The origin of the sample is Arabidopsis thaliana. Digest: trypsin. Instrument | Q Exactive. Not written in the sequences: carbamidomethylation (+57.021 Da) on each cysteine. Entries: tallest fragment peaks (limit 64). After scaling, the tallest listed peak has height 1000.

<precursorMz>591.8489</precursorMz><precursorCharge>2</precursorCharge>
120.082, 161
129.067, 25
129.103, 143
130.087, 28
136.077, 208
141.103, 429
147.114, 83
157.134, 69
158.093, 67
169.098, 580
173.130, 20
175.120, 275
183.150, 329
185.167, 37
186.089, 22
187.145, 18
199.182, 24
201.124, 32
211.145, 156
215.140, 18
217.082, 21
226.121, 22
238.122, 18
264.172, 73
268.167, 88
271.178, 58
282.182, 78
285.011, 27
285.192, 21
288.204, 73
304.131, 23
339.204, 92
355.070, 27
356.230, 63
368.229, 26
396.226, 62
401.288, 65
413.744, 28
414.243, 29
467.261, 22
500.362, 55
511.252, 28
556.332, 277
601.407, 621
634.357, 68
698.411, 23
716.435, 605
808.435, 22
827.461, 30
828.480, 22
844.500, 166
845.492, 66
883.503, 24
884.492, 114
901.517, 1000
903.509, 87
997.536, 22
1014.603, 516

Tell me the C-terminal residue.
The residue is arginine (R).

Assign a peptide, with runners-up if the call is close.
  APLGQN[+0.9840]TVLLR | confident, 99%

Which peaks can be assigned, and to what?
ion	m/z
a2	141.103
y1-NH3	158.093
b2	169.098
TV-CO internal	173.130
y1	175.120
PL-CO internal	183.150
GQ internal	186.089
TV internal	201.124
PL internal	211.145
N[+0.9840]T internal	217.082
b3-H2O	264.172
PLG internal	268.167
y2-NH3	271.178
b3	282.182
y2	288.204
b4	339.204
PLGQ internal	396.226
y3	401.288
y7-H2O++	413.744
y7-NH3++	414.243
b5	467.261
y4	500.362
PLGQN[+0.9840] internal	511.252
y10++	556.332
y5	601.407
y6	716.435
y7-NH3	827.461
y7	844.500
y8-H2O	883.503
y8-NH3	884.492
y8	901.517
y9	1014.603

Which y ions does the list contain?
y1, y2, y3, y4, y5, y6, y7, y8, y9 and y10.

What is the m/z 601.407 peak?
m/z 601.407 is identified as y5, representing the last 5 residues (TVLLR), charge 1+.

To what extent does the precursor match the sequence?
The theoretical value, m/z 591.8457, yields a relative error of +5.4 ppm.